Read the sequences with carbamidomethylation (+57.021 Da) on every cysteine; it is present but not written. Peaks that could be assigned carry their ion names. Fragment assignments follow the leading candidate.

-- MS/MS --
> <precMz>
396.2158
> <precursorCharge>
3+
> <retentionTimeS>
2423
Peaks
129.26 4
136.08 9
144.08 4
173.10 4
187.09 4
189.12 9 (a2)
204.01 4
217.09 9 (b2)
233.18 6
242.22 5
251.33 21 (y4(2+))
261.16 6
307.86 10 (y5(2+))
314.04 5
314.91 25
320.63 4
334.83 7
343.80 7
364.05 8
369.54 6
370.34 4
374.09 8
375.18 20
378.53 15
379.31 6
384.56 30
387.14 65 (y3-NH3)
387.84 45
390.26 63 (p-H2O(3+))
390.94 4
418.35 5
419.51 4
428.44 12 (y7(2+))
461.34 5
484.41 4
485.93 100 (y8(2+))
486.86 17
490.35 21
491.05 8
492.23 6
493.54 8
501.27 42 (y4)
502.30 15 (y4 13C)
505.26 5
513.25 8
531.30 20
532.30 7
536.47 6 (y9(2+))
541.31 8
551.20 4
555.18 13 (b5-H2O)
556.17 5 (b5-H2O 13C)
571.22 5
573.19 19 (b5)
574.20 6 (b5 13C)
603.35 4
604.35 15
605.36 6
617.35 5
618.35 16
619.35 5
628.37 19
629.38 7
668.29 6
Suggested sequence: DTDQLIPEKK
How sure: 99%
Competing matches: n/a
Modified residues: none
Elemental formula: C51H87N13O19
Bond coverage: 5 of 9
Neutral mass: 1185.626 Da

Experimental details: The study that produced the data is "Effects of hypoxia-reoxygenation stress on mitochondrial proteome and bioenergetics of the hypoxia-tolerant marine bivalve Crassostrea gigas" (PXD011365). Species sampled: Magallana gigas. The sample: material: gill mitochondria; extract: phosphoprotein-enriched mitochondrial proteins. Protein digestion was performed with trypsin. Fragmentation used: CID. The fragment scans are low resolution (about ±0.5 m/z).